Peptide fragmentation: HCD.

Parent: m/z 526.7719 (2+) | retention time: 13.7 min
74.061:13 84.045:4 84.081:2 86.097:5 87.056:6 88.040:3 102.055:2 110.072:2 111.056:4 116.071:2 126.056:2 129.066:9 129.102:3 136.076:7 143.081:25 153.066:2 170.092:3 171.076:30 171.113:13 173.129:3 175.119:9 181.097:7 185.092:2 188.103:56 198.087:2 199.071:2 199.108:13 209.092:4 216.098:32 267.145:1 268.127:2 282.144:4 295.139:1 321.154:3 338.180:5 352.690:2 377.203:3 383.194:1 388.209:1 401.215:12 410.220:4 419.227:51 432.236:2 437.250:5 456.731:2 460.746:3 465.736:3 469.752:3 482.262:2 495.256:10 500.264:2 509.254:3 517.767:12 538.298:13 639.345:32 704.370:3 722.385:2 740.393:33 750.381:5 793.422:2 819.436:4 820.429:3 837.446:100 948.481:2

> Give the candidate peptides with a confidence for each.
NTPTTTVYR (near certain)

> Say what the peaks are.
m/z 837.446: y7
m/z 188.103: a2
m/z 419.227: y7^2
m/z 740.393: y6
m/z 639.345: y5
m/z 216.098: b2
m/z 74.061: immonium T
m/z 199.108: int. TP
m/z 171.113: int. TP-CO
m/z 538.298: y4
m/z 517.767: precursor-H2O^2
m/z 175.119: y1
m/z 181.097: int. TP-H2O
m/z 136.076: immonium Y
m/z 87.056: a1
m/z 437.250: y3
m/z 338.180: y2
m/z 819.436: y7-H2O
m/z 410.220: y7-H2O^2
m/z 460.746: y8-H2O^2
m/z 469.752: y8^2
m/z 321.154: y2-NH3
m/z 722.385: y6-H2O
m/z 198.087: b2-H2O
m/z 199.071: b2-NH3
m/z 295.139: b3-H2O